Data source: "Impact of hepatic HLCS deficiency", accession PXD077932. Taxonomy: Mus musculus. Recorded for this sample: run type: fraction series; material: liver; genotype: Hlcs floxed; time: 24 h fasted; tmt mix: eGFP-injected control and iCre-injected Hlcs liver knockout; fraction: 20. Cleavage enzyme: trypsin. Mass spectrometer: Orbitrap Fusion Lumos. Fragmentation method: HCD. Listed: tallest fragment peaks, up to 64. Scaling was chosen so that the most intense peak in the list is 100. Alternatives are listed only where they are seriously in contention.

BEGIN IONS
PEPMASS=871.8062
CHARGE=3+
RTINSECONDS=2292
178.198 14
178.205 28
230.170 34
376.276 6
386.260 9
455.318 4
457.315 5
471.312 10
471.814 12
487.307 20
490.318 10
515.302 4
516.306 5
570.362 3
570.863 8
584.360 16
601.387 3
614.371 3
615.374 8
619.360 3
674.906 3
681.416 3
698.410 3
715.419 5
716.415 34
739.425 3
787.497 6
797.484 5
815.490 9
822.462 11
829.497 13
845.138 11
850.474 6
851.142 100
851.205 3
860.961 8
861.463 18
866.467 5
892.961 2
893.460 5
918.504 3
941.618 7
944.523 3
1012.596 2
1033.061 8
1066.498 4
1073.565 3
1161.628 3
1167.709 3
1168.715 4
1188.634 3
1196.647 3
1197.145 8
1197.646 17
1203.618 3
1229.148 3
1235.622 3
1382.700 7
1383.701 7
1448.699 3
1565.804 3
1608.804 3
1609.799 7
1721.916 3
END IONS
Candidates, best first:
1. K[+229.1629]EPK[+229.1629]PEPM[+15.9949]EEDLPENK[+229.1629] (confidence 0.70)
2. [+229.1629]-KEPK[+229.1629]PEPM[+15.9949]EEDLPENK[+229.1629] (confidence 0.25)
The peaks do not settle the modification site.
Taxon: Mus musculus
Peaks accounted for (first sequence):
whole tag: 230.170
y1: 376.276
b4^2: 471.312
b4^2 13C: 471.814
b2: 487.307
y2: 490.318
b3: 584.360
y3: 619.360
internal EPK[+229.1629]P: 681.416
y4: 716.415
y5: 829.497
parent-CH4SO^3: 850.474
b11^2: 892.961
b11^2 13C: 893.460
b4: 941.618
y6: 944.523
y7: 1073.565
b6: 1167.709
b6 13C: 1168.715
y10-CH4SO: 1382.700
y10-CH4SO 13C: 1383.701
y12-CH4SO: 1608.804